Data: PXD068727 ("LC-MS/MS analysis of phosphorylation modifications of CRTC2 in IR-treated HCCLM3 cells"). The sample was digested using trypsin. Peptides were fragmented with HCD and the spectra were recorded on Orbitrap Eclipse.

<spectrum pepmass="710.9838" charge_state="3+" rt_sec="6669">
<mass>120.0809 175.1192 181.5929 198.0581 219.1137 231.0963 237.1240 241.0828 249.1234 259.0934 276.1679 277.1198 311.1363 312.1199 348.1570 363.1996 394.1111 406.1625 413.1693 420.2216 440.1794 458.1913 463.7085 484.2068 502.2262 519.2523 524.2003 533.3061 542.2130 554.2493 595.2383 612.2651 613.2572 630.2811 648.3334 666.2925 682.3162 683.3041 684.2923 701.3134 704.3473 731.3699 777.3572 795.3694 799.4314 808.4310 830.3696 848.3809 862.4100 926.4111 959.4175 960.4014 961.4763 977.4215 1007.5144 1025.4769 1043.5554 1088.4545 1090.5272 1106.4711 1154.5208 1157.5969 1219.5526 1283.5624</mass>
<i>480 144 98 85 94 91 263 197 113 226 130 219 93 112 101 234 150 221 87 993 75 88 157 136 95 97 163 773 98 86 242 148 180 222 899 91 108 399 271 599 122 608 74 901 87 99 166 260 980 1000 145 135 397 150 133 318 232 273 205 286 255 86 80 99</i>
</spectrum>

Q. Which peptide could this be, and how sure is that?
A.
- QAEETAAFEEVMM(ox)DIGSTR, secure, 99%

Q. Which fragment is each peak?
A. y1 (175.1192), y2 (276.1679), y3 (363.1996), y4 (420.2216), y5 (533.3061), y6 (648.3334), y7 (795.3694), y8 (926.4111), y8^2+ (463.7085), y9 (1025.4769), y10 (1154.5208), y11 (1283.5624), b4 (458.1913), b6 (630.2811), b7 (701.3134), b8 (848.3809), b9 (977.4215), b10 (1106.4711), y7-64 (731.3699), y7-18 (777.3572), y8-64 (862.4100), y9-64 (961.4763), y10-64 (1090.5272), b3-18 (311.1363), b3-17 (312.1199), b4-18 (440.1794), b5-17 (542.2130), b6-18 (612.2651), b7-18 (683.3041), b7-17 (684.2923), b8-18 (830.3696), b9-18 (959.4175), b9-17 (960.4014), b10-18 (1088.4545), int(AF) (219.1137), int(ET) (231.0963), int(EE-18) (241.0828), int(FE-28) (249.1234), int(EE) (259.0934), int(FE) (277.1198), int(AFE) (348.1570), int(MM(ox)D) (394.1111), int(FEE) (406.1625), immonium F (120.0809)

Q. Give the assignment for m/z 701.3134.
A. m/z 701.3134 is b7: the first 7 residues (QAEETAA), charge 1+.

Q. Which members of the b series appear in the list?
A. b4, b6, b7, b8, b9 and b10.

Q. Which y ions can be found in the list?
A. y1, y2, y3, y4, y5, y6, y7, y8, y9, y10 and y11.

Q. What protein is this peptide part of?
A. CREB-regulated transcription coactivator 2 (CRTC2, Q53ET0), residues 33 to 51.